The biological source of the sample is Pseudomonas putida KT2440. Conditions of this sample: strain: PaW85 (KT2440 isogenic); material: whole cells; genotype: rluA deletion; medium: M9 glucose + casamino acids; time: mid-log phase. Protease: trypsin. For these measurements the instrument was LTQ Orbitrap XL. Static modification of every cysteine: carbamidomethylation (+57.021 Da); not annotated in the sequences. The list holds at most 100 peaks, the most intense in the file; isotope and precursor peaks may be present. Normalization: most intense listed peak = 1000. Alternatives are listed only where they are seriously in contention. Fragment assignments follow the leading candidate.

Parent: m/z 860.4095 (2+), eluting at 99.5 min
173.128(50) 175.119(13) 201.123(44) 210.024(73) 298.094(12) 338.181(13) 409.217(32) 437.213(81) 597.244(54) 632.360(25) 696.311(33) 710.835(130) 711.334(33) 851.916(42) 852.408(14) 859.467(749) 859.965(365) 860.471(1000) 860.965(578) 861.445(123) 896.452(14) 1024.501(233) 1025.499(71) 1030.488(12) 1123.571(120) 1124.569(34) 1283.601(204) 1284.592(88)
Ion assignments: y1 at 175.119, y2 at 338.181, y7 at 896.452, y9 at 1024.501, y10 at 1123.571, y11 at 1283.601, y12²⁺ at 710.835, b4 at 437.213, b5 at 597.244, b6 at 696.311, a4 at 409.217, internal-HC at 298.094, y12²⁺ isotope at 711.334, y9 isotope at 1025.499, y10 isotope at 1124.569
Putative IDs:
1. GELHCVGATTLNEYR (0.99)
Modified residues: only the fixed ones
Formula: C72H114N22O25S
Intensity explained: 25%
Backbone bonds with an ion: 7 of 14
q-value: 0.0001
Protein: Chaperone protein ClpB (clpB, Q88Q71)
Location: 306-320
Organism: Pseudomonas putida
Order not shown by the fragments: G1-L3, G7-A8, T9-E13